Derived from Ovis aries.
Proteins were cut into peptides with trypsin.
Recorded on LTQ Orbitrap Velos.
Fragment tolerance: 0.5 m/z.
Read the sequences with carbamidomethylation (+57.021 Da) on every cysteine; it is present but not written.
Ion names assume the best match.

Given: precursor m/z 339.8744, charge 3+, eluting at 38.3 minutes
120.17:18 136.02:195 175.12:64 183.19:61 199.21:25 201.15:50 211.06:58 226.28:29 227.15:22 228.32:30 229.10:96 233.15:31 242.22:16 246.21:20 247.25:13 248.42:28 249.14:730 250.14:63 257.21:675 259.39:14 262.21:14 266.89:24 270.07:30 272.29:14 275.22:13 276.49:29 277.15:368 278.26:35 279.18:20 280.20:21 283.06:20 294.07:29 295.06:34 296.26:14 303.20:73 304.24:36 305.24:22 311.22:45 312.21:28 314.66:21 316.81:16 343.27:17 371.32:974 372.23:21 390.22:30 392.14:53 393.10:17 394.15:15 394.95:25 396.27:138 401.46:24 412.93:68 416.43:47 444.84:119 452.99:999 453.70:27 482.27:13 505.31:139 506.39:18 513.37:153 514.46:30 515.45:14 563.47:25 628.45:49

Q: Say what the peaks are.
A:
175.12 y1 +R
303.20 y2 +K
513.37 y4 +PL
257.21 y4 2+
628.45 y5 +D
371.32 y6 2+ +I
452.99 y7 2+ +Y
277.15 b2 +IY
390.22 b3 +I
505.31 b4 +D
249.14 a2
136.02 immonium Y
506.39 b4 iso1
514.46 y4 iso1

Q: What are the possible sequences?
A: IYIDPLKR
Conf.: high

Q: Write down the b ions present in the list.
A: b2, b3 and b4.